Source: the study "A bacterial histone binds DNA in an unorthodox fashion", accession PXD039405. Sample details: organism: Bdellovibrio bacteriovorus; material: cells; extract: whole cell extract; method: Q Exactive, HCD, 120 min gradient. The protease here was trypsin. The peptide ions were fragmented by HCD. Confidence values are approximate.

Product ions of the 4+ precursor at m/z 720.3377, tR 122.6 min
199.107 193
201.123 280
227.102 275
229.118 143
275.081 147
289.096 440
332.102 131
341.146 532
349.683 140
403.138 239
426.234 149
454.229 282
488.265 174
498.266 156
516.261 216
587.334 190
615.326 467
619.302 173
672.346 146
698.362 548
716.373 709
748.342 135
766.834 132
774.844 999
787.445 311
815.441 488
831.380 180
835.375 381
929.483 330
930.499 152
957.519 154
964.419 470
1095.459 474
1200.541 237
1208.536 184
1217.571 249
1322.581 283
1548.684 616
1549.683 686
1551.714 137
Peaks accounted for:
* 488.265 = y4
* 619.302 = y5
* 748.342 = y6
* 835.375 = y7
* 964.419 = y8
* 1095.459 = y9
* 1208.536 = y10
* 1322.581 = y11
* 1548.684 = y13
* 774.844 = y13++
* 831.380 = y14++
* 516.261 = b4
* 615.326 = b5
* 716.373 = b6
* 815.441 = b7
* 929.483 = b8
* 1217.571 = b11
* 698.362 = b6-H2O
* 349.683 = b6-H2O++
* 1200.541 = b11-NH3
* 587.334 = a5
* 787.445 = a7
* 199.107 = int(PE-CO)
* 201.123 = int(VT)
* 227.102 = int(PE)
* 275.081 = int(NC[Carbamidomethyl])
* 289.096 = int(C[Carbamidomethyl]GA)
* 332.102 = int(NC[Carbamidomethyl]G)
* 341.146 = int(PEN)
* 403.138 = int(NC[Carbamidomethyl]GA)
* 454.229 = int(IPEN)
* 1549.683 = y13 isotope
Call: DRPFVTVNC[Carbamidomethyl]GAIPENLMESEMFGHK
Match probability: 99%
Mods: carbamidomethylation on C9; Calculated monoisotopic mass: 2877.3248 Da; Backbone bonds with an ion: 15 of 24; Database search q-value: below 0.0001; Order taken from the database: D1-F4, C9-A11, P13-E14, F22-K25